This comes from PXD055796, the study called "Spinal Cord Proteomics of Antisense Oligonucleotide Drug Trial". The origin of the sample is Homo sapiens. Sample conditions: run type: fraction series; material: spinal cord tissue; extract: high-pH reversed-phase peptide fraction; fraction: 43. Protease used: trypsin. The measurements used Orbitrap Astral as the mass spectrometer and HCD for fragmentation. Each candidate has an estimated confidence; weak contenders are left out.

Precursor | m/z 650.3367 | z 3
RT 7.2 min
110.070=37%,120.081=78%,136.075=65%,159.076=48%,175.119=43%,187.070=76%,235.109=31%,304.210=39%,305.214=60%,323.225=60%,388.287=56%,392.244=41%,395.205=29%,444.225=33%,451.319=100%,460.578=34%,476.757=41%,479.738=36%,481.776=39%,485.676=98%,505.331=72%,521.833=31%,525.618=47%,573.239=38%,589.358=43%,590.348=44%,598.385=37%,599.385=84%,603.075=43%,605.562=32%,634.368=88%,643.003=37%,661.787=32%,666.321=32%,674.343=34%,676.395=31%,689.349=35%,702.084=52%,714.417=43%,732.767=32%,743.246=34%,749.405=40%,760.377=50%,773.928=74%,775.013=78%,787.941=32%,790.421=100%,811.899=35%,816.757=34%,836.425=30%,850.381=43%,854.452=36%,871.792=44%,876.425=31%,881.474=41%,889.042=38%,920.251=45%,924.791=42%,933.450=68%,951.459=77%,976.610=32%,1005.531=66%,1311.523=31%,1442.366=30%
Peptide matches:
1. [TMTpro]-SLEDSDVDADFK[TMTpro]	very high
Calculated mass: 1947.9922 Da; Bonds covered: 8 of 11; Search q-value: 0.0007; Species: Homo sapiens; Stretches of unproven order: V7-D10
What each peak is: 451.319 y1; 598.385 y2; 392.244 b1; 505.331 b2; 634.368 b3; 749.405 b4; 836.425 b5; 951.459 b6; 881.474 y5-H2O; 933.450 b6-H2O; 120.081 immonium F; 305.214 intact tag